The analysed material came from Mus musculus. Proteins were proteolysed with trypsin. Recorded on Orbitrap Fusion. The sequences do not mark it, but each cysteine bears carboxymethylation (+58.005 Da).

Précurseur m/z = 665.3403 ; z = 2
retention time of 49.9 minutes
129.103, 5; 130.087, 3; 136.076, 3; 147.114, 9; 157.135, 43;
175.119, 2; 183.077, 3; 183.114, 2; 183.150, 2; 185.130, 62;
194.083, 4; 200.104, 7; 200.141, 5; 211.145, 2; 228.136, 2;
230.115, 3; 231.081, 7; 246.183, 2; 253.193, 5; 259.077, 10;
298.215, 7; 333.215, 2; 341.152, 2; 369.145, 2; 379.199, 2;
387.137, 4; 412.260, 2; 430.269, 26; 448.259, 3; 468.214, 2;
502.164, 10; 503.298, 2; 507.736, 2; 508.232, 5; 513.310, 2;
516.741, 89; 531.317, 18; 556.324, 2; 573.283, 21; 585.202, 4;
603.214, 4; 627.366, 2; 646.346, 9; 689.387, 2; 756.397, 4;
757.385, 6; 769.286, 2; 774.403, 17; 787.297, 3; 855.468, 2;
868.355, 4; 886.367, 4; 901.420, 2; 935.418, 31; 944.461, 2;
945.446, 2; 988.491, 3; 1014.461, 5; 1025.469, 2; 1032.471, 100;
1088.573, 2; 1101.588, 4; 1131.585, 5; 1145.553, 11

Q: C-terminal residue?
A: Lysine [K].

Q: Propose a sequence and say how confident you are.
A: AILPCQDTPSVK - 99%

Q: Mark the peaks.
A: 147.114: y1 +K; 246.183: y2 +V; 333.215: y3 +S; 430.269: y4 +P; 531.317: y5 +T; 646.346: y6 +D; 774.403: y7 +Q; 935.418: y8 +C; 468.214: y8^2+; 1032.471: y9 +P; 516.741: y9^2+; 1145.553: y10 +L; 573.283: y10^2+; 185.130: b2 +AI; 298.215: b3 +L; 129.103: y1-H2O; 130.087: y1-NH3; 412.260: y4-H2O; 513.310: y5-H2O; 756.397: y7-H2O; 1014.461: y9-H2O; 507.736: y9-H2O^2+; 508.232: y9-NH3^2+; 157.135: a2; 183.150: int(LP-CO); 211.145: int(LP); 231.081: int(PC-CO); 259.077: int(PC); 387.137: int(PCQ); 502.164: int(PCQD); 603.214: int(PCQDT)

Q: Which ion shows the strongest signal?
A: That peak, m/z 1032.471, is y9: the last 9 residues (PCQDTPSVK), charge 1+.

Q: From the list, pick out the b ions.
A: b2 and b3.